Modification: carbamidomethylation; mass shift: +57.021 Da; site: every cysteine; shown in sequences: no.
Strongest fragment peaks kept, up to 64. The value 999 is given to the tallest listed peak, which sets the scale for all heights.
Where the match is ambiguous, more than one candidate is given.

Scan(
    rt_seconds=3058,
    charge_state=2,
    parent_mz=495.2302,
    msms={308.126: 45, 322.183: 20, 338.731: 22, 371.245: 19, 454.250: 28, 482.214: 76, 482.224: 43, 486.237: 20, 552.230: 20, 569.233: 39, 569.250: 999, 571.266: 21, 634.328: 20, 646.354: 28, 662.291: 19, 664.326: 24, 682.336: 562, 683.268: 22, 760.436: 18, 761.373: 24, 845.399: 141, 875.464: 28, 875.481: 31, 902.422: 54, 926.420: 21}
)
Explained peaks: y(2) +FR 322.183, y(3) +C 482.214, y(4) +S 569.250, y(5) +L 682.336, y(6) +Y 845.399, y(7) +G 902.422, b(3) +SGY 308.126, y(4)-NH3 552.230, y(5)-H2O 664.326
Ranking:
* SGYLSCFR (99%)
Molecular formula: C43H64N12O13S | Mass error: +2.2 ppm | Backbone bonds with an ion: 6 of 7 | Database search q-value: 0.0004 | Precursor neutral mass: 988.446 Da | Residues the ladder does not order: F7-R8

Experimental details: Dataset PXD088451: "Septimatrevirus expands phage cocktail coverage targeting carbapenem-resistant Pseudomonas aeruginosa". Enzyme used for proteolysis: trypsin. The spectra were recorded on timsTOF HT.